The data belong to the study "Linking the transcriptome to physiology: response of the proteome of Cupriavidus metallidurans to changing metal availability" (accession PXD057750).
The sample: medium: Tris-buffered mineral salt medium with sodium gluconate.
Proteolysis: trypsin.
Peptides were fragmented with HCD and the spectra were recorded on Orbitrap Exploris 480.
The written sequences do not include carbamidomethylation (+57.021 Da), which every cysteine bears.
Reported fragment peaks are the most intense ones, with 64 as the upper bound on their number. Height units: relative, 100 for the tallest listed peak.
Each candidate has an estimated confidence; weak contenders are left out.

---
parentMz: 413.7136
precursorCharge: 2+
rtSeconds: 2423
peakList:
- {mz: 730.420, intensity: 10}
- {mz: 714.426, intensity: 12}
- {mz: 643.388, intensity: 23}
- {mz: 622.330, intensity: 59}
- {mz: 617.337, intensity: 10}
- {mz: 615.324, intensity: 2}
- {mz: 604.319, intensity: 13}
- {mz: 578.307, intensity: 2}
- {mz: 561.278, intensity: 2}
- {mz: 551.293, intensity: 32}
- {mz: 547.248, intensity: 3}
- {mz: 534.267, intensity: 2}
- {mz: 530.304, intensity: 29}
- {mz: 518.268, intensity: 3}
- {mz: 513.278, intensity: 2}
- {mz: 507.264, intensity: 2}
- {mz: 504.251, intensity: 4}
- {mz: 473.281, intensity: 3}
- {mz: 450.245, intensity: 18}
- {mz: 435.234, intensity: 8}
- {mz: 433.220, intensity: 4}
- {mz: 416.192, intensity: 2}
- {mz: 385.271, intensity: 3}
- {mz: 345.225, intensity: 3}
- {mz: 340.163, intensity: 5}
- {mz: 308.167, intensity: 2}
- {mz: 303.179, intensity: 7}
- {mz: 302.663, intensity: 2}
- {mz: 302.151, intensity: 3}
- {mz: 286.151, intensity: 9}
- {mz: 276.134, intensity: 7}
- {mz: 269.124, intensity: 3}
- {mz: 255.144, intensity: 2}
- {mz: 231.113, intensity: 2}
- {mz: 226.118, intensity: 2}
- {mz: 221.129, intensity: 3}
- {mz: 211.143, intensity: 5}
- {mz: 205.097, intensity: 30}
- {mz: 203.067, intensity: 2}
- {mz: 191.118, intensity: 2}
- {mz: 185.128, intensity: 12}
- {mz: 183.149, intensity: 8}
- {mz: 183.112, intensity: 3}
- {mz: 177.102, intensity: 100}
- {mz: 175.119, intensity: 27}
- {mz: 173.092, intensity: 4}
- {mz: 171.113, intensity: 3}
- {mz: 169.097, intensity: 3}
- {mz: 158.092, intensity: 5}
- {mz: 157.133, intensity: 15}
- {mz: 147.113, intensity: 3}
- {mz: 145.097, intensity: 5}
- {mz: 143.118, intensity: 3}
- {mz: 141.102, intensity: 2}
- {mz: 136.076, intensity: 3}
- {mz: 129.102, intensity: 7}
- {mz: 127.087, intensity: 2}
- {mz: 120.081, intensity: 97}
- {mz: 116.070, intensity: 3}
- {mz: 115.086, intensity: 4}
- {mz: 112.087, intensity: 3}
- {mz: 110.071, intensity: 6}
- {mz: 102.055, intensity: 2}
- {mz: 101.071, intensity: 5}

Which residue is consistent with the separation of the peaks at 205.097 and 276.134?
The gap comes to 71.037. The residue that fits is alanine (A), residue mass 71.037.

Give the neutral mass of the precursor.
It is 825.413 Da, since (m/z − 1.00728) × 2 gives that value.

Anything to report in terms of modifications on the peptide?
No modification to report.

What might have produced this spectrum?
GFATFQR 98%

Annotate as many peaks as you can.
177.10	a(2)
120.08	imm(F)
622.33	y(5)
551.29	y(4)
205.10	b(2)
175.12	y(1)
450.25	y(3)
604.32	y(5)-H2O
286.15	y(2)-NH3
303.18	y(2)
276.13	b(3)
101.07	imm(Q)
158.09	y(1)-NH3
145.10	internal-AT-CO
173.09	internal-AT
433.22	y(3)-NH3
112.09	imm(R-NH3)
534.27	y(4)-NH3
302.66	y(5)-H2O 2+

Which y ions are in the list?
y1, y2, y3, y4 and y5.

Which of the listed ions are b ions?
b2 and b3.